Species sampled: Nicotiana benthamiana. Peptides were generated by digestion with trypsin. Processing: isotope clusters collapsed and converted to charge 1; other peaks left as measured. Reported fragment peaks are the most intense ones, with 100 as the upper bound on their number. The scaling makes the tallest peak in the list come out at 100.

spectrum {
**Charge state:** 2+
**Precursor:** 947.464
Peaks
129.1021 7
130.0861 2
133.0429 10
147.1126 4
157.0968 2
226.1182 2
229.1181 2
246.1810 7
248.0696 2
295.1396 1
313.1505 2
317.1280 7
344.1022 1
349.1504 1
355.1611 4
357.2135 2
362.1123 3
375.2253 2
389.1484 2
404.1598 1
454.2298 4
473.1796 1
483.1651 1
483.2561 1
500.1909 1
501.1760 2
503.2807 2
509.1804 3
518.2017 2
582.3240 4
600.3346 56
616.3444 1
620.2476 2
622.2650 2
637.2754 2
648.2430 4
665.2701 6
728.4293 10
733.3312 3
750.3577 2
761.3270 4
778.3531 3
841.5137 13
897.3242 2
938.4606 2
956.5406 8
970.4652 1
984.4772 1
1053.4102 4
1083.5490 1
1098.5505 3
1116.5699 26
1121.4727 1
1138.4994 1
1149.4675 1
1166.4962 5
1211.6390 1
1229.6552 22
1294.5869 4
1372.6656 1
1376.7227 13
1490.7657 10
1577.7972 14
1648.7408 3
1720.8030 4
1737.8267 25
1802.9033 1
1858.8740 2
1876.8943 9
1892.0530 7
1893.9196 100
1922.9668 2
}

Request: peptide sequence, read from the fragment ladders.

Precursor (2+) at m/z 947.464: neutral mass 1892.913 Da.

The y series goes from the C-terminus, and its starting value is water plus a proton (19.018):
y1 147.1126: +128.0948 = K
y2 246.1810: +99.0684 = V
y3 375.2253: +129.0443 = E
y(n) 503.2807: +128.0554 = a gap that could be Q, or A + G
y(n) 600.3346: +97.0539 = P
y(n) 728.4293: +128.0947 = K
y(n) 841.5137: +113.0844 = L/I
y(n) 956.5406: +115.0269 = D
y(n) 1116.5699: +160.0293 = C(+57.02)
y(n) 1229.6552: +113.0853 = L/I
y(n) 1376.7227: +147.0675 = F
y(n) 1490.7657: +114.0430 = N
y(n) 1577.7972: +87.0315 = S
y(n) 1737.8267: +160.0295 = C(+57.02)
Step from the final y ion to the whole peptide (MH+): 156.09 = a gap that could be R, or G + V

The b ladder begins at 1.007 (a proton) and is read from the N-terminus:
b(n) 157.0968: +156.0895 = a gap that could be R, or G + V
b(n) 317.1280: +160.0312 = C(+57.02)
b(n) 404.1598: +87.0318 = S
b(n) 518.2017: +114.0419 = N
b(n) 665.2701: +147.0684 = F
b(n) 778.3531: +113.0830 = L/I
b(n) 1053.4102: +275.0571 = a gap that could be C(+57.02) + D
b(n) 1166.4962: +113.0860 = L/I
b(n) 1294.5869: +128.0907 = K
b(n) 1648.7408: +354.1539 = a gap, left open
Remainder from the last b ion to MH+ minus water: 227.17 = a gap that could be K + V

Putting the steps together: (156.0895 Da)C(cam)SNFLC(cam)DLKP(128.0554 Da)EVK. This is not a full sequence. Leu and Ile weigh the same, so both are written L.

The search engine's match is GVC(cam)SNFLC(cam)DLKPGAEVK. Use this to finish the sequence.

The gap of 156.0895 is GV, calculated 156.090.
The gap of 128.0554 is GA, calculated 128.059.
The peptide's calculated mass is 1892.912 Da.

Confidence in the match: 99%
Ion assignments: 147.1126 y1, 246.1810 y2, 375.2253 y3, 503.2807 y5, 600.3346 y6, 728.4293 y7, 841.5137 y8, 956.5406 y9, 1116.5699 y10, 1229.6552 y11, 1376.7227 y12, 1490.7657 y13, 1577.7972 y14, 1737.8267 y15, 157.0968 b2, 317.1280 b3, 404.1598 b4, 518.2017 b5, 665.2701 b6, 778.3531 b7, 1053.4102 b9, 1166.4962 b10, 1294.5869 b11, 1648.7408 b15, 130.0861 y1-NH3, 357.2135 y3-H2O, 582.3240 y6-H2O, 1098.5505 y10-H2O, 1211.6390 y11-H2O, 1720.8030 y15-NH3, 500.1909 b5-H2O, 501.1760 b5-NH3, 648.2430 b6-NH3, 761.3270 b7-NH3, 1149.4675 b10-NH3, 129.1021 a2, 637.2754 a6, 750.3577 a7, 1138.4994 a10, 938.4606 parent-H2O^2, 1893.9196 parent, 226.1182 int. PGA, 229.1181 int. DL, 248.0696 int. C(cam)S, 344.1022 int. C(cam)SN-H2O, 349.1504 int. SNF, 355.1611 int. PGAE, 362.1123 int. C(cam)SN, 389.1484 int. LC(cam)D, 454.2298 int. PGAEV, 509.1804 int. C(cam)SNF, 133.0429 C(cam) immonium